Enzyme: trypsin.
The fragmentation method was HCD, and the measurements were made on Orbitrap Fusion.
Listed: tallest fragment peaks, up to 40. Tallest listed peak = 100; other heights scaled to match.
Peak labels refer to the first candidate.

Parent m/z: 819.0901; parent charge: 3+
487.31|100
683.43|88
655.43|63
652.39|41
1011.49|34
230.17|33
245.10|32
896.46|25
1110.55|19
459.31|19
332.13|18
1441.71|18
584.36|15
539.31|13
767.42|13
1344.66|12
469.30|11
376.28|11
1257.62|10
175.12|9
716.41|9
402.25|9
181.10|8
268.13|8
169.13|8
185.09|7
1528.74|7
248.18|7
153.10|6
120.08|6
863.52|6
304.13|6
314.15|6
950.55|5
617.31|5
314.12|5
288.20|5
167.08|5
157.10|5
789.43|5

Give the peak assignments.
- 175.12: y1
- 288.20: y2
- 402.25: y3
- 539.31: y4
- 652.39: y5
- 767.42: y6
- 896.46: y7
- 1011.49: y8
- 1110.55: y9
- 1257.62: y10
- 1344.66: y11
- 1441.71: y12
- 1528.74: y13
- 487.31: b2
- 584.36: b3
- 683.43: b4
- 469.30: b2-H2O
- 863.52: b6-CH4SO
- 950.55: b7-CH4SO
- 459.31: a2
- 655.43: a4
- 157.10: int. SP-CO
- 167.08: int. SP-H2O
- 185.09: int. SP
- 245.10: int. PM[Oxidation]
- 314.12: int. PM[Oxidation]S-H2O
- 332.13: int. PM[Oxidation]S
- 120.08: imm. F
- 230.17: intact tag

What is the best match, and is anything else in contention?
[Acetyl]-SK[TMT6plex]PVPM[Oxidation]SPSFVDEDLHNLR (high)

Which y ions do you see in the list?
y1, y2, y3, y4, y5, y6, y7, y8, y9, y10, y11, y12 and y13.

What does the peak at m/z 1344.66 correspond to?
Peak at m/z 1344.66, assigned y11: the last 11 residues (SFVDEDLHNLR), charge 1+.